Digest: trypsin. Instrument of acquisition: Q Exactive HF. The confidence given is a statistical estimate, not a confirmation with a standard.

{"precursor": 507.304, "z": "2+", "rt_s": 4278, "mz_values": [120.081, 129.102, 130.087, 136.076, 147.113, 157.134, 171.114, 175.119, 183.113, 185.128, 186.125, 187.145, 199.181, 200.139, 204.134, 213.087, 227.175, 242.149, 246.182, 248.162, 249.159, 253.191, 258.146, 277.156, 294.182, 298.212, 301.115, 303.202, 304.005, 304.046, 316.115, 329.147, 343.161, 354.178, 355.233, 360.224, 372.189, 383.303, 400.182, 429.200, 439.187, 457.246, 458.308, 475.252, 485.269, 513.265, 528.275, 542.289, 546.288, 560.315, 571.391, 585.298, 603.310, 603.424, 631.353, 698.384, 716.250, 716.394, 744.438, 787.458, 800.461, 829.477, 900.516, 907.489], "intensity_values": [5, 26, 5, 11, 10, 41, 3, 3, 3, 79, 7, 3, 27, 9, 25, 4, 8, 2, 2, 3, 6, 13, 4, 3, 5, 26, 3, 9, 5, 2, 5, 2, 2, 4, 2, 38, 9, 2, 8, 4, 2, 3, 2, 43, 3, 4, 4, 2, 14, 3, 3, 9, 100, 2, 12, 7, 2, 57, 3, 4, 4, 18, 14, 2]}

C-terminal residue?
Lysine [K].

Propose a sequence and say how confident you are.
IAIIGAN(deam)GVGK
Probability: 99%

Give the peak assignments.
  129.102 y1-H2O+
  130.087 y1-NH3+
  147.113 y1+
  157.134 a2+
  171.114 int. IG
  185.128 b2+
  186.125 y2-H2O+
  199.181 int. II-CO
  204.134 y2+
  227.175 int. II
  242.149 int. IGA
  298.212 b3+
  301.115 int. GAN(deam)G
  303.202 y3+
  329.147 int. N(deam)GVG
  343.161 int. AN(deam)GV
  355.233 int. AIIG
  360.224 y4+
  475.252 y5+
  546.288 y6+
  603.310 y7+
  716.394 y8+
  829.477 y9+
  900.516 y10+

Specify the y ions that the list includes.
y1, y2, y3, y4, y5, y6, y7, y8, y9 and y10.

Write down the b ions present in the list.
b2 and b3.

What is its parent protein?
Probable ATP-binding protein YbiT (HCBAA847_2073, A0AAI8MP28), residues 350 to 360.

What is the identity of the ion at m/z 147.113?
Peak m/z 147.113 -> y1+: the last residue (K), charge 1+.